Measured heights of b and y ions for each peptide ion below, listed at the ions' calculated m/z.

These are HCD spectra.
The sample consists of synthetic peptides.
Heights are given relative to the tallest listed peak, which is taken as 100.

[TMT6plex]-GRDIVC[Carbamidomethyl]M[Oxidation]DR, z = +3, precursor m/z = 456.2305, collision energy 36
(175.119; 100) "y1";
(279.664; 72) "b3 2+";
(465.755; 27) "b6 2+";
(385.740; 23) "b5 2+";
(222.150; 14) "b2 2+";
(336.206; 11) "b4 2+";
(290.146; 9) "y2";
(596.786; 7) "b8 2+";
(558.320; 5) "b3";
(696.280; 5) "y5";
(539.273; 3) "b7 2+";
(770.472; 3) "b5";
(809.364; 3) "y6";
(287.192; 2) "b1";
(437.181; 2) "y3";
(671.404; 2) "b4";
(299.110; 1) "y4 2+";
(348.644; 1) "y5 2+"

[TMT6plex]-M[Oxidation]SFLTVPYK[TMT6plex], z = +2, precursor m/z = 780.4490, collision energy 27
(636.392; 100) "y3";
(924.506; 35) "b6";
(376.276; 23) "y1";
(735.460; 20) "y4";
(836.508; 18) "y5";
(724.390; 13) "b4";
(377.206; 12) "b1";
(825.438; 12) "b5";
(611.306; 8) "b3";
(949.592; 8) "y6";
(464.238; 6) "b2";
(1096.660; 5) "y7";
(592.350; 3) "y8 2+";
(1184.622; 2) "b8"

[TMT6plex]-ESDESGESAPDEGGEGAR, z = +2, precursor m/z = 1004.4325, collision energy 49
(561.272; 100) "b3";
(175.119; 78) "y1";
(675.306; 60) "y7";
(359.213; 53) "b1";
(303.178; 49) "y3";
(546.263; 40) "y6";
(690.314; 34) "b4";
(963.410; 26) "b7";
(446.245; 23) "b2";
(834.368; 22) "b6";
(777.346; 17) "b5";
(887.385; 10) "y9";
(1050.443; 10) "b8";
(246.156; 8) "y2";
(1045.454; 6) "y11";
(432.220; 5) "y4";
(958.422; 5) "y10";
(790.333; 4) "y8";
(1121.480; 3) "b9";
(1231.519; 3) "y13"

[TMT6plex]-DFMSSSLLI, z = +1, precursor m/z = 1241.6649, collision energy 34
(884.402; 100) "b6";
(997.486; 78) "b7";
(345.197; 64) "b1";
(623.306; 62) "b3";
(1110.570; 49) "b8";
(710.338; 48) "b4";
(797.370; 46) "b5";
(492.266; 41) "b2"

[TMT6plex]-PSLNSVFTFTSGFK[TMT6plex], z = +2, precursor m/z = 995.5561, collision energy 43
(376.276; 100) "y1";
(414.255; 94) "b2";
(728.414; 70) "b5";
(641.382; 61) "b4";
(827.482; 46) "b6";
(527.339; 32) "b3";
(523.344; 31) "y2";
(580.366; 30) "y3";
(667.398; 30) "y4";
(768.445; 25) "y5";
(974.551; 21) "b7";
(915.514; 14) "y6";
(1163.630; 12) "y8";
(1075.599; 11) "b8";
(1016.561; 8) "y7";
(327.223; 6) "b1";
(1222.667; 5) "b9"

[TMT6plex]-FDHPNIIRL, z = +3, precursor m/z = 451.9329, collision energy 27
(363.237; 100) "y6 2+";
(629.324; 67) "b3";
(492.266; 46) "b2";
(628.414; 29) "y5";
(725.467; 22) "y6";
(514.371; 18) "y4";
(315.166; 14) "b3 2+";
(401.287; 12) "y3";
(420.714; 9) "b5 2+";
(288.203; 4) "y2";
(477.256; 4) "b6 2+";
(431.767; 2) "y7 2+";
(132.102; 1) "y1";
(363.692; 1) "b4 2+";
(377.239; 1) "b1";
(533.798; 1) "b7 2+"

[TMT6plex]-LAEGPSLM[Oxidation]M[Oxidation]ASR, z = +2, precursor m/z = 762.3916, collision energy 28
(543.334; 100) "b3";
(343.254; 91) "b1";
(414.291; 50) "b2";
(600.355; 36) "b4";
(175.119; 24) "y1";
(981.449; 22) "y9";
(897.524; 18) "b7";
(784.440; 15) "b6";
(1181.529; 15) "y11";
(333.188; 10) "y3";
(1044.560; 9) "b8";
(1110.492; 9) "y10";
(924.428; 8) "y8";
(262.151; 6) "y2";
(480.223; 4) "y4"

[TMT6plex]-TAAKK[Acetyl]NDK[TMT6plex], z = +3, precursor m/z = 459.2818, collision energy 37
(376.276; 100) "y1";
(605.346; 72) "y3";
(491.303; 62) "y2";
(601.387; 21) "b4";
(775.451; 21) "y4";
(301.197; 4) "b4 2+";
(388.229; 4) "y4 2+";
(402.255; 4) "b2";
(523.314; 2) "y7 2+";
(974.583; 2) "y6";
(1045.620; 2) "y7"

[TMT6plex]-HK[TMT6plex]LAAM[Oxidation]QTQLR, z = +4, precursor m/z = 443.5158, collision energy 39
(454.808; 100) "b4 2+";
(490.326; 86) "b5 2+";
(362.747; 71) "b2 2+";
(419.289; 42) "b3 2+";
(175.119; 32) "y1";
(416.262; 31) "y3";
(517.309; 25) "y4";
(303.541; 18) "b4 3+";
(288.203; 15) "y2";
(645.368; 15) "y5";
(279.862; 12) "b3 3+";
(184.118; 10) "b1 2+";
(563.844; 10) "b6 2+";
(327.220; 6) "b5 3+";
(367.229; 5) "b1";
(242.167; 4) "b2 3+";
(432.224; 3) "y7 2+";
(792.403; 2) "y6"

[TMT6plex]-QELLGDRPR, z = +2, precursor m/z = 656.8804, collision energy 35
(885.488; 100) "b6";
(428.273; 76) "y3";
(175.119; 71) "y1";
(272.172; 62) "y2";
(487.271; 38) "b2";
(358.229; 33) "b1";
(600.355; 33) "b3";
(713.440; 24) "b4";
(521.298; 19) "b7 2+";
(569.825; 14) "b8 2+";
(1041.589; 14) "b7";
(770.461; 10) "b5";
(826.489; 10) "y7";
(955.532; 10) "y8";
(478.270; 5) "y8 2+"